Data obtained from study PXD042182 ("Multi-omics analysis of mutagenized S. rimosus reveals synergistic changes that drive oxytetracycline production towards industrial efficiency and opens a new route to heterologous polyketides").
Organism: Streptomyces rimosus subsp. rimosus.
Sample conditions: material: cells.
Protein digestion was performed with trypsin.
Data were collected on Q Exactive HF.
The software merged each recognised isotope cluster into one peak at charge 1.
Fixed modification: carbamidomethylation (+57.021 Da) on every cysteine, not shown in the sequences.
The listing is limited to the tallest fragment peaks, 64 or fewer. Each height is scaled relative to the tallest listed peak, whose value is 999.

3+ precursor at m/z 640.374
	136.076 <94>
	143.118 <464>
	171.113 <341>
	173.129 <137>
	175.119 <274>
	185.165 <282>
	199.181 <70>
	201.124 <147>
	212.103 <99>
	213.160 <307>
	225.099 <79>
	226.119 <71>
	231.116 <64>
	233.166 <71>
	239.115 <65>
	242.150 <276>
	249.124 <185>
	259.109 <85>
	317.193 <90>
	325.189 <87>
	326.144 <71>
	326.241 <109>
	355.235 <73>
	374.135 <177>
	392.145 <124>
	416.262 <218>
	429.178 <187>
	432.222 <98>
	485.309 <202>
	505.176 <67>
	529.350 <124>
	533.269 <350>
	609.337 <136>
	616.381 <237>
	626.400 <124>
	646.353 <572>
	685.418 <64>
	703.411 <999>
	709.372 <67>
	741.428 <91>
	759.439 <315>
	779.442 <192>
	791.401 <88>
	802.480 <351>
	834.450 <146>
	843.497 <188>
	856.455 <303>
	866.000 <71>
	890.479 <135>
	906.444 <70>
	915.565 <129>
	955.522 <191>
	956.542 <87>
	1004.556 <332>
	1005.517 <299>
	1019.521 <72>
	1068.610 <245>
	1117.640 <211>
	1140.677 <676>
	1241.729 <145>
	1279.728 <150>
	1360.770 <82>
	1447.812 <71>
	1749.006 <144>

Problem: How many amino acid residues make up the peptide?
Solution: Length: 19 residues.

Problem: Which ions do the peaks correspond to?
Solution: 175.119 y1 +R; 317.193 y3 +AA; 416.262 y4 +V; 529.350 y5 +L; 616.381 y6 +S; 703.411 y7 +S; 802.480 y8 +V; 915.565 y9 +L; 1140.677 y11 +PQ; 1241.729 y12 +T; 1749.006 y17; 171.113 b2 +AV; 242.150 b3 +A; 355.235 b4 +L; 779.442 b8; 1004.556 b10 +PQ; 1117.640 b11 +L; 1360.770 y13-H2O; 1447.812 y14-H2O; 866.000 y17-H2O^2+; 143.118 a2; 173.129 internal SL-CO; 185.165 internal LV-CO; 201.124 internal SL; 213.160 internal LV; 225.099 internal SH; 226.119 internal PQ; 239.115 internal HT; 326.144 internal SHT

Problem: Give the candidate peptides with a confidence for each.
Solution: AVALVSHTPQLVSSLVAAR
Probability: 0.99
Other possibilities: none found

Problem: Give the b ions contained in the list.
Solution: b2, b3, b4, b8, b10 and b11.